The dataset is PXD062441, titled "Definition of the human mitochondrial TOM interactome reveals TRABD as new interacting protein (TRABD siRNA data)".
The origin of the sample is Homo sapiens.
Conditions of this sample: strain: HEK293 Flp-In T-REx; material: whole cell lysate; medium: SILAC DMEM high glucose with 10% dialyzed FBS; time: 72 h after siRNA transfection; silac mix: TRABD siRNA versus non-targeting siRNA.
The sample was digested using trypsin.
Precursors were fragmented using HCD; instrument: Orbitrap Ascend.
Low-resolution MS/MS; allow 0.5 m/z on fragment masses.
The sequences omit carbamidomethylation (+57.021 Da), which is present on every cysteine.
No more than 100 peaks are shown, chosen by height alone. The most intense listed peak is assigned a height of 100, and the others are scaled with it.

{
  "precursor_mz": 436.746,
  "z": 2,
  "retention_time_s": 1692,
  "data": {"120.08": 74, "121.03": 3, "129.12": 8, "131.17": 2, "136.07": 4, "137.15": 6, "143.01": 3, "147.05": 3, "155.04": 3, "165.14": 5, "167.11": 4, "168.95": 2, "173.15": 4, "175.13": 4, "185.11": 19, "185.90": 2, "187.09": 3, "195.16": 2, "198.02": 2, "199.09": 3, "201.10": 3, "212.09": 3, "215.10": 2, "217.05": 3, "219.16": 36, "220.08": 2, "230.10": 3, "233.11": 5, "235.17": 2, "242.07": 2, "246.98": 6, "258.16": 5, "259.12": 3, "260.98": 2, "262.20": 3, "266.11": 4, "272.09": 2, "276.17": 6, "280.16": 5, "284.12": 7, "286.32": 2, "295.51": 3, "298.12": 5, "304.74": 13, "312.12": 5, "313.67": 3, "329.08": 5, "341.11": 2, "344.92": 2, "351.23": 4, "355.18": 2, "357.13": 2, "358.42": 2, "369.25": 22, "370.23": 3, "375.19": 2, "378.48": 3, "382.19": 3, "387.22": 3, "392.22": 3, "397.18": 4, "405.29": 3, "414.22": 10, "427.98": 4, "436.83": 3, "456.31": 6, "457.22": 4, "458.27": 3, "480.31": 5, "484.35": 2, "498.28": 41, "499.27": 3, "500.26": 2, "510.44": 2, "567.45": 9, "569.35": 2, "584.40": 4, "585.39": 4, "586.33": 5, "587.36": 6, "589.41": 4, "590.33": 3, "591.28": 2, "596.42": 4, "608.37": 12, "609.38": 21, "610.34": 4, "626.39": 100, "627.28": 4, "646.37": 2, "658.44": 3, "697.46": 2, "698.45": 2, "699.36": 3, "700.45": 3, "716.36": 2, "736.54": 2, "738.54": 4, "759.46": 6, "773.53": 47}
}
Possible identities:
1. VFQEALR(+10.01): 0.99
Mods: a heavy SILAC label on R7
Monoisotopic mass: 871.4791 Da
Bond coverage: 6 of 6
Source protein: Protein unc-45 homolog A (UNC45A, Q9H3U1)
Residues: 127-133
Taxon: Homo sapiens
Measured neutral mass: 871.477 Da
Order not fixed by the main ion series: none
Assignments: 120.08: imm(F); 167.11: y1-H2O; 185.11: y1; 219.16: a2; 298.12: y2; 304.74: y5-H2O 2+; 351.23: y3-H2O; 357.13: b3-H2O; 369.25: y3; 370.23: y3 M+1; 375.19: b3; 480.31: y4-H2O; 498.28: y4; 499.27: y4 M+1; 608.37: y5-H2O; 609.38: y5-NH3; 610.34: y5-NH3 M+1; 626.39: y5; 627.28: y5 M+1; 773.53: y6